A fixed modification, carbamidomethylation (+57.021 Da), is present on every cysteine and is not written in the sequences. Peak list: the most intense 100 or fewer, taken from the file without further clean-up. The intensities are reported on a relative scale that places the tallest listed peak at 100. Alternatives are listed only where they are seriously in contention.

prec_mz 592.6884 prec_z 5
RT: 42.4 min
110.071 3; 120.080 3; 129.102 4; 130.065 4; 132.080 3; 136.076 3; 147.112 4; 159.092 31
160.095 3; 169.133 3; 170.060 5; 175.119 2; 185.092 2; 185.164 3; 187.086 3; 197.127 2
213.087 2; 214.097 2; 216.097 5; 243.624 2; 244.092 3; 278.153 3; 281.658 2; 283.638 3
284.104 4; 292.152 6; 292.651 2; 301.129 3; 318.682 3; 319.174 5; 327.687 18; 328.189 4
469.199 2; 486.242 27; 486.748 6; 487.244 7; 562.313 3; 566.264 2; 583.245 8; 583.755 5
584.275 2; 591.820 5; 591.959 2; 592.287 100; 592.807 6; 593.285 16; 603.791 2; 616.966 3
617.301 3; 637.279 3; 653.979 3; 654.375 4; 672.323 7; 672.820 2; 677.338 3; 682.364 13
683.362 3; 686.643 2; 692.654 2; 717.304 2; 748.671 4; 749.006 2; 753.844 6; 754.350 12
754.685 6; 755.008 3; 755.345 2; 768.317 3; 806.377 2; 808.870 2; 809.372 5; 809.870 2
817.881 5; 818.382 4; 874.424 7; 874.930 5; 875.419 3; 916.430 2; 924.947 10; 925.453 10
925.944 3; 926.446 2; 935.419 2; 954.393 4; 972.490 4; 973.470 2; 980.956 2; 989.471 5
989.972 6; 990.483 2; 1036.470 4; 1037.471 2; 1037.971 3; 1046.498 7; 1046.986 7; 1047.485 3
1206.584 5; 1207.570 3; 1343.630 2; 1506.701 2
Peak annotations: 147.11 y1 +K, 562.31 y4 +MQR, 281.66 y4 2+, 677.34 y5 +D, 806.38 y6 +E, 935.42 y7 +E, 1036.47 y8 +T, 1206.58 y10 +GI, 603.79 y10 2+, 1343.63 y11 +H, 672.32 y11 2+, 1506.70 y12 +Y, 753.84 y12 2+, 817.88 y13 2+ +Q, 874.42 y14 2+ +L, 924.95 y15 2+ +T, 616.97 y15 3+, 989.47 y16 2+ +E, 1046.50 y17 2+ +N, 216.10 b2 +NT, 486.24 b4 +RN, 243.62 b4 2+, 292.15 b5 2+ +P, 682.36 b6 +V, 129.10 y1-H2O, 808.87 y13-H2O 2+, 809.37 y13-NH3 2+, 916.43 y15-NH3 2+, 566.26 b5-NH3, 283.64 b5-NH3 2+, 169.13 PV-CO internal, 197.13 PV internal, 244.09 NE internal, 301.13 WN internal, 110.07 imm H, 136.08 imm Y, 159.09 imm W, 160.10 imm W iso1, 292.65 b5 2+ iso1, 487.24 b4 iso1, 617.30 y15 3+ iso1, 672.82 y11 2+ iso1, 683.36 b6 iso1, 754.35 y12 2+ iso1, 809.87 y13-NH3 2+ iso1, 818.38 y13 2+ iso1, 874.93 y14 2+ iso1, 925.45 y15 2+ iso1, 989.97 y16 2+ iso1, 1037.47 y8 iso1
Best match: NTRNPVWNETLQYHGITEEDMQRK, very high, 99%
Mods: none | Formula: C126H195N39O42S | Calculated monoisotopic mass: 2958.4043 Da | Backbone bonds with an ion: 18 of 23 | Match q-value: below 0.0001 | Source protein: Rabphilin-3A (Rph3a, P47708) | Position in protein: 440-463 | Species: Mus musculus | Residues whose order the peaks leave open: N1-T2, R3-N4, G15-I16, M21-R23

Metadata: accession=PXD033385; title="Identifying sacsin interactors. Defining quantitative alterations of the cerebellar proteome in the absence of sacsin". Species in the dataset: Homo sapiens and Mus musculus. Digested with trypsin. Acquired with HCD fragmentation.